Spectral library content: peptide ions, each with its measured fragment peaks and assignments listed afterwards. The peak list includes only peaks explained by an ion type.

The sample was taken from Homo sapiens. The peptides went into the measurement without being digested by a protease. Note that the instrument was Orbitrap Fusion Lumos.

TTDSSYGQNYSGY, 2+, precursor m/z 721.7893
136.08=71.5(immonium Y) 175.11=11.6(a2) 182.08=100.0(y1) 203.10=18.8(b2) 239.10=97.6(y2) 300.12=9.3(b3-H2O) 300.13=8.2(internal-GQN) 308.12=4.5(y3-H2O)
318.13=10.0(b3) 326.14=36.6(y3) 347.14=4.1(internal-NYS-H2O) 365.15=5.1(internal-NYS) 387.15=5.3(b4-H2O) 405.16=7.4(b4) 463.19=16.2(internal-YGQN) 471.19=4.0(y4-H2O)
474.18=10.4(b5-H2O) 489.20=8.2(y4) 492.19=7.4(b5) 585.23=4.1(y5-H2O) 603.24=9.7(y5) 637.25=18.1(b6-H2O) 655.26=9.0(b6) 694.27=6.3(b7-H2O)
713.29=10.3(y6-H2O) 770.31=4.2(y7-H2O) 771.30=8.4(y7-NH3) 788.32=6.9(y7) 822.33=10.0(b8-H2O) 840.34=14.9(b8) 936.37=8.4(b9-H2O) 937.36=15.3(b9-NH3)
951.39=9.4(y8) 954.38=32.2(b9) 1099.43=10.4(b10-H2O) 1117.45=25.1(b10) 1186.47=4.5(b11-H2O) 1187.46=8.4(b11-NH3) 1204.48=8.7(b11) 1243.49=4.1(b12-H2O)
1244.47=4.3(b12-NH3)
ID confidence: 0.99